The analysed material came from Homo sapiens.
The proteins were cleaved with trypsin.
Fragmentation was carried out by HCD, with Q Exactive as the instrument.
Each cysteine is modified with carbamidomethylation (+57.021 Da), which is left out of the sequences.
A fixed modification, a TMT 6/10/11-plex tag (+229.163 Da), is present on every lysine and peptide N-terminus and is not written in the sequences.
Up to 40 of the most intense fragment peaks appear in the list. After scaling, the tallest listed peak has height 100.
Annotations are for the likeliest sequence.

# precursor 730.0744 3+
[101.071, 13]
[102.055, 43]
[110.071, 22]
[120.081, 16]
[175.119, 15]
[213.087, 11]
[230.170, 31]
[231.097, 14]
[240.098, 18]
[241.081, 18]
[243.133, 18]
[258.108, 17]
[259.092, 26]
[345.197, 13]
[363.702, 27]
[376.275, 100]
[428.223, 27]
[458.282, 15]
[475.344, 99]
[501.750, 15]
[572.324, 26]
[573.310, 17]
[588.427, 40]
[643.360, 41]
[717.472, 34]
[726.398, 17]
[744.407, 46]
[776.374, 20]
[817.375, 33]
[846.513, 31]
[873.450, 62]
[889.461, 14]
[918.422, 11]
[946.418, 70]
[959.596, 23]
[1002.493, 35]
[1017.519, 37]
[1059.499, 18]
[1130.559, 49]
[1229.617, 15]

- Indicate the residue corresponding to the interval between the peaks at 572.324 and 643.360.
  The observed gap, 71.036, agrees with the residue mass of alanine (A), 71.037.

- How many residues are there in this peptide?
  15 amino acid residues.

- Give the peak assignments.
  y1 +K (376.275), y2 +V (475.344), y3 +I (588.427), y4 +E (717.472), y5 +E (846.513), y6 +L (959.596), b1 +D (345.197), b2 +I (458.282), b3 +N (572.324), b4 +A (643.360), b5 +T (744.407), b6 +E (873.450), b7 +E (1002.493), b8 +Q (1130.559), b9 +V (1229.617), b5-H2O (726.398), internal TE-H2O (213.087), internal TE (231.097), internal EQ-H2O (240.098), internal EE-H2O (241.081), internal LE (243.133), internal EQ (258.108), internal EE (259.092), imm. Q (101.071), imm. E (102.055), tag ion (230.170)

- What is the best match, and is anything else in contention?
  DINATEEQVLEEIVK
Assignment confidence: 99%
Also possible: none

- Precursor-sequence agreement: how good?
  Expected m/z 730.0753; deviation -1.2 ppm.

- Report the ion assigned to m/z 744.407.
  The peak at m/z 744.407 is assigned to b5, which represents the first 5 residues (DINAT), charge 1+.